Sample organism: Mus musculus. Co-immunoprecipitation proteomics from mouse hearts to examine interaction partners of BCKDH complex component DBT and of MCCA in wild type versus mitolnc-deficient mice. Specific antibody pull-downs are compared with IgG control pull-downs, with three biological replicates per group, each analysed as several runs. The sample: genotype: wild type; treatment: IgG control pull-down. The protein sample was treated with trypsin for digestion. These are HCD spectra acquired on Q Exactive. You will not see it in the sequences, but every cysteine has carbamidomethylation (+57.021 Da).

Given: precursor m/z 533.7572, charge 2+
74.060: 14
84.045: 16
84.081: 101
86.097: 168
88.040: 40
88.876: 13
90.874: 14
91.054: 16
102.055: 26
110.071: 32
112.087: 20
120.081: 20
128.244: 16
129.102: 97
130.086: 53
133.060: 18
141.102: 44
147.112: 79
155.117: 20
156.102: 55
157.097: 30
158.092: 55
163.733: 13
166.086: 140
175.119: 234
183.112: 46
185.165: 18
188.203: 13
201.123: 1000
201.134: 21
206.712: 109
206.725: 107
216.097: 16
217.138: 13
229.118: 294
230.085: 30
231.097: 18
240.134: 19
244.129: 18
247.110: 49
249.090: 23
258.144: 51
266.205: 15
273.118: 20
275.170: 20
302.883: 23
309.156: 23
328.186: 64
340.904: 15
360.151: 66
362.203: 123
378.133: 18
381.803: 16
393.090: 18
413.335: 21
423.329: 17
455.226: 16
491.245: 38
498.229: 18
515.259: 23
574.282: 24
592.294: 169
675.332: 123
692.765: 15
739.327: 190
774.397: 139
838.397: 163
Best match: DIVM[+15.9949]TQ[+0.9840]SQK
Match confidence: 0.99
Elemental formula: C43H75N11O18S
Theoretical neutral mass: 1065.5012 Da
Precursor mass error: -1.3 ppm
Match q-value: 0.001
Precursor neutral mass: 1065.500 Da
Order taken from the database: D1-I2
Marked peaks: 147.112 -> y_1; 275.170 -> y_2; 362.203 -> y_3; 491.245 -> y_4; 592.294 -> y_5; 739.327 -> y_6; 838.397 -> y_7; 229.118 -> b_2; 328.186 -> b_3; 129.102 -> y_1-H2O; 130.086 -> y_1-NH3; 258.144 -> y_2-NH3; 574.282 -> y_5-H2O; 675.332 -> y_6-CH4SO; 774.397 -> y_7-CH4SO; 88.040 -> a_1; 201.123 -> a_2; 216.097 -> SQ internal; 231.097 -> TQ[+0.9840] internal; 247.110 -> VM[+15.9949] internal; 249.090 -> M[+15.9949]T internal; 378.133 -> M[+15.9949]TQ[+0.9840] internal; 74.060 -> T immonium; 84.045 -> Q-NH3 immonium; 84.081 -> K-NH3 immonium; 86.097 -> L/I immonium